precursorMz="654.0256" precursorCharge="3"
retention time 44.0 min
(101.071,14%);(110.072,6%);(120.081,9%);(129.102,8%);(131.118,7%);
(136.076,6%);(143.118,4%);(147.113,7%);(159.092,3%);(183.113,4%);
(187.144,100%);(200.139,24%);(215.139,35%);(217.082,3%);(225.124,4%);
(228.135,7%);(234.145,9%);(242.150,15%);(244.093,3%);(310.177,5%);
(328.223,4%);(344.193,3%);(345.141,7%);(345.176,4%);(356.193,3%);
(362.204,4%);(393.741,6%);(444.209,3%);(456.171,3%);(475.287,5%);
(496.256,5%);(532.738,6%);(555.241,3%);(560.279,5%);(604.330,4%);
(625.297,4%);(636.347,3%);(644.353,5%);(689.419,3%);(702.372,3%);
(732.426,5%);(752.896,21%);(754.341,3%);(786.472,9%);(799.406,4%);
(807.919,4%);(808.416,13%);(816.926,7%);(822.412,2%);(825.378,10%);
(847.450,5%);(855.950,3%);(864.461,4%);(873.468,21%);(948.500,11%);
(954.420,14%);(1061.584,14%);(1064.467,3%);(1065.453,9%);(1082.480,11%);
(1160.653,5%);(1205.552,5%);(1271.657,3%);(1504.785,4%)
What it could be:
1. TILQTDQVLTDKEIQSK (confidence 0.99)
Modified residues: none
Elemental formula: C84H146N22O31
Theoretical neutral mass: 1959.0524 Da
Error: +1.3 ppm
Matched intensity: 69%
Protein: Guanylate-binding protein 5 (Gbp5, Q8CFB4)
Protein positions: 473-489
Taxon: Mus musculus
Stretches of unproven order: T1-I2, D6-Q7
Peaks accounted for: immonium Q 101.07, y1-H2O 129.10, y1 147.11, a2 187.14, int QV-CO 200.14, b2 215.14, int TD 217.08, int QV 228.14, y2 234.15, int LQ 242.15, int DQ 244.09, b3 328.22, y3-H2O 344.19, int QTD 345.14, y3-NH3 345.18, y3 362.20, int TDQV 444.21, y4 475.29, y5 604.33, y11-NH3^2 636.35, y12^2 702.37, y6 732.43, y13^2 752.90, y14-H2O^2 807.92, y14-NH3^2 808.42, y14^2 816.93, y7 847.45, y15-H2O^2 864.46, y15^2 873.47, y8 948.50, y9 1061.58, y10 1160.65, y13 1504.79

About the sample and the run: The sample comes from Mus musculus. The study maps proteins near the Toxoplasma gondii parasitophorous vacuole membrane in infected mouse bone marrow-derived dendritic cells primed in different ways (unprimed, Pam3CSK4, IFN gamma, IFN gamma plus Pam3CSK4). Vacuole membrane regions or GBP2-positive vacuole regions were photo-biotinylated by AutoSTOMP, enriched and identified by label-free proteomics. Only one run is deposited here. Sample conditions: strain: T. gondii ME49 expressing GFP and luciferase; material: bone marrow-derived dendritic cells; treatment: Toxoplasma gondii infection; time: 2 h post-infection. Proteolysis was carried out with trypsin. Instrument used: Q Exactive HF. Fragmentation used: HCD.